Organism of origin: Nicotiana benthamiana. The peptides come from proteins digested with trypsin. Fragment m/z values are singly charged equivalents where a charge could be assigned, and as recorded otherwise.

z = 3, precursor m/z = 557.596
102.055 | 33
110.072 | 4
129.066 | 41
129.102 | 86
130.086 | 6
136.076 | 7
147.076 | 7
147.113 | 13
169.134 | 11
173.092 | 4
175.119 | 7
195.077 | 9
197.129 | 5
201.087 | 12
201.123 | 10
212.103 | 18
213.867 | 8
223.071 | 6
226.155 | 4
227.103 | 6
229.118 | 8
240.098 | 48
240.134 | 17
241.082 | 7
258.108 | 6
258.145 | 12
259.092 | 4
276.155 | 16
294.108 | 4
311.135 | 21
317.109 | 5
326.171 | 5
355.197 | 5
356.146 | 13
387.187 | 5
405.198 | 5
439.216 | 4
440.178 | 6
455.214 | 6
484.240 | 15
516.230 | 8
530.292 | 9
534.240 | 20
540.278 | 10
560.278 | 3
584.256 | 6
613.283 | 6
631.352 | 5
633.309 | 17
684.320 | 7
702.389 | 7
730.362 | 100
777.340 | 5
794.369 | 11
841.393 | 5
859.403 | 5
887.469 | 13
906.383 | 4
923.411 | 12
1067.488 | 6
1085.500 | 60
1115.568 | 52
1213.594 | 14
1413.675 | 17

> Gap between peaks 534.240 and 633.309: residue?
A residue mass of 99.068, that of valine (V), matches the observed gap of 99.069.

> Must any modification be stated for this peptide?
None.

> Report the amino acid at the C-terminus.
Lysine (K)

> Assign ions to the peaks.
[(147.113, "y1 +K"), (276.155, "y2 +E"), (405.198, "y3 +E"), (534.240, "y4 +E"), (633.309, "y5 +V"), (730.362, "y6 +P"), (859.403, "y7 +E"), (1085.500, "y9 +PE"), (1213.594, "y10 +K"), (1413.675, "y12 +AE"), (258.108, "b2 +EQ"), (129.102, "y1-H2O"), (130.086, "y1-NH3"), (258.145, "y2-H2O"), (387.187, "y3-H2O"), (516.230, "y4-H2O"), (841.393, "y7-H2O"), (1067.488, "y9-H2O"), (240.098, "b2-H2O"), (241.082, "b2-NH3"), (311.135, "b3-H2O"), (440.178, "b4-H2O"), (794.369, "b7-H2O"), (923.411, "b8-H2O"), (102.055, "a1"), (169.134, "int(PV-CO)"), (173.092, "int(AE-CO)"), (197.129, "int(PV)"), (201.087, "int(AE)"), (201.123, "int(VE-CO)"), (226.155, "int(KP)"), (227.103, "int(PE)"), (229.118, "int(VE)"), (259.092, "int(EE)"), (326.171, "int(EPV)"), (355.197, "int(EKP)"), (356.146, "int(PEE)"), (455.214, "int(EEPV)"), (484.240, "int(EKPE)"), (584.256, "int(PVEEE)")]

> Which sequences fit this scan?
EQAEKPEEPVEEEK (very strong)